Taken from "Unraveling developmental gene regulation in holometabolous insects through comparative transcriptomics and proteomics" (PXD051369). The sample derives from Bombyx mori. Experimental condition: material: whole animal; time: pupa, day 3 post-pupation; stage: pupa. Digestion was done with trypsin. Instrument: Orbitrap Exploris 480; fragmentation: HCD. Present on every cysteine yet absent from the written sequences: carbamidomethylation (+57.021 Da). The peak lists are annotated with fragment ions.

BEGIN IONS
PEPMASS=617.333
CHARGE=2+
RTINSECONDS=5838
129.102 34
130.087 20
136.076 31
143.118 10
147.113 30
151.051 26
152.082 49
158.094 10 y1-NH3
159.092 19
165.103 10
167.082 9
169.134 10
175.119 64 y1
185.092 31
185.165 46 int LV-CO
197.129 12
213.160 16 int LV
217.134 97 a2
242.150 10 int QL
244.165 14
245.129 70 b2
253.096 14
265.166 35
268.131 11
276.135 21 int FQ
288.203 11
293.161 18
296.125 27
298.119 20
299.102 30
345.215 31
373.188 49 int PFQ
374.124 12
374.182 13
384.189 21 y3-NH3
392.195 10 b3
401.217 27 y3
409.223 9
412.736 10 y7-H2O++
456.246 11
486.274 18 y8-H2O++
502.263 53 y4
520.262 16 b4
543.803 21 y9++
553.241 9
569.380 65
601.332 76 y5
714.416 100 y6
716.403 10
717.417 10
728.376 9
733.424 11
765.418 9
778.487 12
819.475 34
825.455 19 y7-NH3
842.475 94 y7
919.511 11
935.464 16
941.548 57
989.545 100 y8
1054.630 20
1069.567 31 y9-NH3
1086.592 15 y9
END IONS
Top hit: FPFQLVTPER
Reliability: 90%
Other possibilities: none
Mods: none; Chemical formula: C59H88N14O15; Calculated mass: 1232.6554 Da; Matched intensity: 55%; Backbone bonds with an ion: 8 of 9; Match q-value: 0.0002